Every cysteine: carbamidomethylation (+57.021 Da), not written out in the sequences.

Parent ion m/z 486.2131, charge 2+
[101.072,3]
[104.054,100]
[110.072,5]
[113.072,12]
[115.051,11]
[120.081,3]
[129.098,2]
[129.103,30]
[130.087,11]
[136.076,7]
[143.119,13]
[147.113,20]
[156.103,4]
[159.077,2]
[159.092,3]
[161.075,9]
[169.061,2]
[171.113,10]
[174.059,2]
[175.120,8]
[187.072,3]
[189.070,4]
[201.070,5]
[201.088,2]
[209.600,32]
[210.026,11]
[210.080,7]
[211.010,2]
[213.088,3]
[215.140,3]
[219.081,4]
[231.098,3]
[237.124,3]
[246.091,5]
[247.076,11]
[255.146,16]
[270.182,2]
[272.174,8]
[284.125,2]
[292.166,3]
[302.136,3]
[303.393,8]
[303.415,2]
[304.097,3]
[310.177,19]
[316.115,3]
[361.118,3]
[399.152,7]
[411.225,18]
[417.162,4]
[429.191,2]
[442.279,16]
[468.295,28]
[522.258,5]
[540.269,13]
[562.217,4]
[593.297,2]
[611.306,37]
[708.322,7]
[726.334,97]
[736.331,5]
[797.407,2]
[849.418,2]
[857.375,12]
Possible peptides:
1) GGMDAETYK - very strong, 99%
Modifications: none
Formula: C40H62N10O16S
Calculated monoisotopic mass: 970.4066 Da
Precursor mass error: +5.2 ppm
Explained intensity: 66%
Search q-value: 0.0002
Observed mass: 970.412 Da
Order not fixed by the main ion series: none
Annotation: 104.054 imm. M, 115.051 b2, 129.103 y1-H2O, 130.087 y1-NH3, 136.076 imm. Y, 147.113 y1, 159.077 internal DA-CO, 161.075 internal GM-CO, 187.072 internal DA, 189.070 internal GM, 201.088 internal AE, 213.088 internal ET-H2O, 219.081 internal MD-CO, 231.098 internal ET, 246.091 b3, 247.076 internal MD, 284.125 internal AET-H2O, 292.166 y2-H2O, 302.136 internal AET, 304.097 internal GMD, 310.177 y2, 316.115 internal DAE, 361.118 b4, 411.225 y3, 417.162 internal DAET, 429.191 y7^2, 522.258 y4-H2O, 540.269 y4, 593.297 y5-H2O, 611.306 y5, 708.322 y6-H2O, 726.334 y6, 857.375 y7

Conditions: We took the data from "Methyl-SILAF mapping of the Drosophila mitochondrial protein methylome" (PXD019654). Organism of origin: Drosophila melanogaster. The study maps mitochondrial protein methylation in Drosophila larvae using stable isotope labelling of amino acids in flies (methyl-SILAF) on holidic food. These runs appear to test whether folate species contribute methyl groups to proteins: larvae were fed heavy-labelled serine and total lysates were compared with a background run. The enzyme used for digestion was trypsin. The spectra were recorded with HCD fragmentation.